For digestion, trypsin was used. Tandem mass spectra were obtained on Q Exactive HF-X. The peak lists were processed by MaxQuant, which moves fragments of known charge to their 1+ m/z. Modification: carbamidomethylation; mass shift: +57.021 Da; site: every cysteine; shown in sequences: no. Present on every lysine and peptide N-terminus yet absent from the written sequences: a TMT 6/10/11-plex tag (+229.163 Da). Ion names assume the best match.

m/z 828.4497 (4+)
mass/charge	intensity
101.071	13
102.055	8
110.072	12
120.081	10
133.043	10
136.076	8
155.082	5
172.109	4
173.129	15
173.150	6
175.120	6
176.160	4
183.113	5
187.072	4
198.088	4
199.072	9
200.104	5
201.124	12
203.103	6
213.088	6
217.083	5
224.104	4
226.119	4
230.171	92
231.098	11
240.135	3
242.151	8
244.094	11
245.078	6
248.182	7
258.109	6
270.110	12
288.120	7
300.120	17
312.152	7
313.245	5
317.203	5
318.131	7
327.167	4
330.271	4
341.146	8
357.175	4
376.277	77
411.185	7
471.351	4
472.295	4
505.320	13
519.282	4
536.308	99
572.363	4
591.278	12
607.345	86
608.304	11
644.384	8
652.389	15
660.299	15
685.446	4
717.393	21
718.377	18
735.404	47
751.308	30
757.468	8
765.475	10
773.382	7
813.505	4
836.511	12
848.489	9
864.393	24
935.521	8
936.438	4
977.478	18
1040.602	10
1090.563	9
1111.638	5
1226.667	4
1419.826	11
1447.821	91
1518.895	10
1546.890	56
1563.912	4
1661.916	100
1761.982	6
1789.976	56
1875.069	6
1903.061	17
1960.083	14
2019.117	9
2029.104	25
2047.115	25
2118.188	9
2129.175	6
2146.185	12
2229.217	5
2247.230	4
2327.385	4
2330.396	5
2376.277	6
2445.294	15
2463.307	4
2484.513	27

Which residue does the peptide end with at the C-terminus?
K, lysine.

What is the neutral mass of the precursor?
3309.770 Da; that is (m/z − 1.00728) times 4.

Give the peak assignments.
101.071 = imm(Q) | 102.055 = imm(E) | 133.043 = imm(C(cam)) | 172.109 = int. QA-CO | 173.129 = int. VT-CO | 183.113 = int. VT-H2O | 199.072 = int. ES-H2O | 200.104 = int. QA | 201.124 = int. VT | 203.103 = int. TE-CO | 213.088 = int. TE-H2O | 217.083 = int. ES | 230.171 = whole tag | 231.098 = int. TE | 242.151 = int. QI | 244.094 = int. N[Deamidated]Q | 300.120 = int. TES-H2O | 317.203 = b1+ | 318.131 = int. TES | 376.277 = y1+ | 471.351 = int. LK | 519.282 = y2-NH3+ | 536.308 = y2+ | 572.363 = int. KVN[Deamidated] | 591.278 = b3+ | 607.345 = y3+ | 685.446 = int. LKVN[Deamidated] | 717.393 = y4-H2O+ | 718.377 = y4-NH3+ | 735.404 = y4+ | 751.308 = b4+ | 848.489 = y5+ | 864.393 = b5+ | 935.521 = y6+ | 977.478 = b6+ | 1090.563 = b7+ | 1419.826 = a8+ | 1447.821 = b8+ | 1518.895 = a9+ | 1546.890 = b9+ | 1661.916 = b10+ | 1761.982 = a11+ | 1789.976 = b11+ | 1875.069 = a12+ | 1903.061 = b12+ | 1960.083 = b13+ | 2019.117 = a14+ | 2029.104 = b14-H2O+ | 2047.115 = b14+ | 2118.188 = a15+ | 2146.185 = b15+ | 2229.217 = b16-H2O+ | 2247.230 = b16+ | 2376.277 = b17+ | 2445.294 = b18-H2O+ | 2463.307 = b18+

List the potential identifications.
SCNCLLLKVN[Deamidated]QIGSVTESLQACK (confidence 95%)

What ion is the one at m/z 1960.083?
At m/z 1960.083: b13+, corresponding to the first 13 residues (SCNCLLLKVNQIG), charge 1+.

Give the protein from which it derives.
Alpha-enolase (ENO1, P06733), residues 336 to 358.